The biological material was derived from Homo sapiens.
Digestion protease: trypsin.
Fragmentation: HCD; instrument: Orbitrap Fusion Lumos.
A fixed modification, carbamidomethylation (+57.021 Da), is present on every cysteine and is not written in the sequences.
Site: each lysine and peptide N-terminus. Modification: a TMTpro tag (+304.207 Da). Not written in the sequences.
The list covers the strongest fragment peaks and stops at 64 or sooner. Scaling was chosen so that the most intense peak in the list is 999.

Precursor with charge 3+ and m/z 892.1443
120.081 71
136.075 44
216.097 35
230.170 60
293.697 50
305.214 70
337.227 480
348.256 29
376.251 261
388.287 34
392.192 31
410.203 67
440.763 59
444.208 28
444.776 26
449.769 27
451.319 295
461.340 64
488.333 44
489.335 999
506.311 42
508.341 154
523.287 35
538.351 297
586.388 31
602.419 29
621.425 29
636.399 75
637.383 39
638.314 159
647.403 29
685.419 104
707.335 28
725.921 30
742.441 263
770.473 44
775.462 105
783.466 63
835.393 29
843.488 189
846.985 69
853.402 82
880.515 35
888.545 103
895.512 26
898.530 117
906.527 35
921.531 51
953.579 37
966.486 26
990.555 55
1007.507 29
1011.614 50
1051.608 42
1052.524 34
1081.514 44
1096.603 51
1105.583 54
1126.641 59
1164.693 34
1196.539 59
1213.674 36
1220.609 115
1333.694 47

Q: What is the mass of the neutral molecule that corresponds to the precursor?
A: Take the m/z, subtract 1.00728, multiply what remains by 3, and you get 2673.411 Da.

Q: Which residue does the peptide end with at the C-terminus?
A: Residue: lysine (K).

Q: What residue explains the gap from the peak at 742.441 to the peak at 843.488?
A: The interval measures 101.047 and matches threonine (T), residue mass 101.048.

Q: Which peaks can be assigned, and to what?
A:
451.319 → y(1) +K
538.351 → y(2) +S
685.419 → y(3) +F
742.441 → y(4) +G
843.488 → y(5) +T
990.555 → y(6) +F
1105.583 → y(7) +D
1220.609 → y(8) +D
1333.694 → y(9) +I
376.251 → b(1) +A
489.335 → b(2) +I
586.388 → b(3) +P
770.473 → b(5) +PS
898.530 → b(6) +Q
1011.614 → b(7) +L
1126.641 → b(8) +D
1213.674 → b(9) +S
880.515 → b(6)-H2O
348.256 → a(1)
461.340 → a(2)
216.097 → internal SQ
410.203 → internal PPSQ
444.208 → internal SQLD
523.287 → internal PPSQL
638.314 → internal PPSQLD
120.081 → immonium F
305.214 → cleaved tag

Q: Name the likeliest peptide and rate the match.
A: AIPPSQLDSQIDDFTGFSK, 0.99

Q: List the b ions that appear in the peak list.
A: b1, b2, b3, b5, b6, b7, b8 and b9.